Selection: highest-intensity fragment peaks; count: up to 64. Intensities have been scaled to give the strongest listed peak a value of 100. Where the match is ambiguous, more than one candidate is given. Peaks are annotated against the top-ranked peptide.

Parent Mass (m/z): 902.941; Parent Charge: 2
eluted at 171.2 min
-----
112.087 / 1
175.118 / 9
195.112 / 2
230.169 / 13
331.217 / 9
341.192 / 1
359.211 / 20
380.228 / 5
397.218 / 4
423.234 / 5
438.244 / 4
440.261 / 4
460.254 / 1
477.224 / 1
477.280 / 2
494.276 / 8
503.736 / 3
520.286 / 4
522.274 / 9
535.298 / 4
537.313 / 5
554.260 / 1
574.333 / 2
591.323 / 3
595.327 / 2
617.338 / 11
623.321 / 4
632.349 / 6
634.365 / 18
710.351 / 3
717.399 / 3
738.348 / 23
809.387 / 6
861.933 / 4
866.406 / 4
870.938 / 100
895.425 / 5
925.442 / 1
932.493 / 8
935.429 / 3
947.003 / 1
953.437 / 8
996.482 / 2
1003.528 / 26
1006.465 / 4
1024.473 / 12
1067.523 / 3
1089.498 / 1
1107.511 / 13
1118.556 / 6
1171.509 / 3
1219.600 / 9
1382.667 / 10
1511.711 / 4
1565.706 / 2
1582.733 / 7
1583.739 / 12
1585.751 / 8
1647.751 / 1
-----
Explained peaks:
  175.118 y(1) +R
  440.261 y(4) +PPA
  537.313 y(5) +P
  634.365 y(6) +P
  996.482 y(10)
  1067.523 y(11) +A
  359.211 b(1) +(+229.16)-E
  522.274 b(2) +Y
  623.321 b(3) +T
  738.348 b(4) +D
  809.387 b(5) +A
  866.406 b(6) +G
  953.437 b(7) +S
  1024.473 b(8) +A
  1171.509 b(9) +M(+15.99)
  423.234 y(4)-NH3
  520.286 y(5)-NH3
  617.338 y(6)-NH3
  717.399 y(7)-CH4SO
  932.493 y(10)-CH4SO
  1003.528 y(11)-CH4SO
  1118.556 y(12)-CH4SO
  1219.600 y(13)-CH4SO
  1382.667 y(14)-CH4SO
  935.429 b(7)-H2O
  1006.465 b(8)-H2O
  1107.511 b(9)-CH4SO
  331.217 a(1)
  494.276 a(2)
  595.327 a(3)
  710.351 a(4)
  925.442 a(7)
  870.938 prec-CH4SO++
  460.254 internal-PPPPA
  112.087 imm. R-NH3
  230.169 intact tag
Assignment: (+229.16)-EYTDAGSAM(+15.99)PPPPAR (0.99)
Monoisotopic mass: 1803.8664 Da
Taxon: Chlamydomonas reinhardtii
Measured neutral mass: 1803.867 Da
Residues whose order the peaks leave open: P12-A14

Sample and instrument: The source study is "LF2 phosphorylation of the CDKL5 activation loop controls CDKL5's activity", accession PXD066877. Origin (species): Chlamydomonas reinhardtii. Experimental condition: method: TMT 6-plex, Q Exactive Plus. Protein digestion was performed with trypsin. Fragmentation: HCD.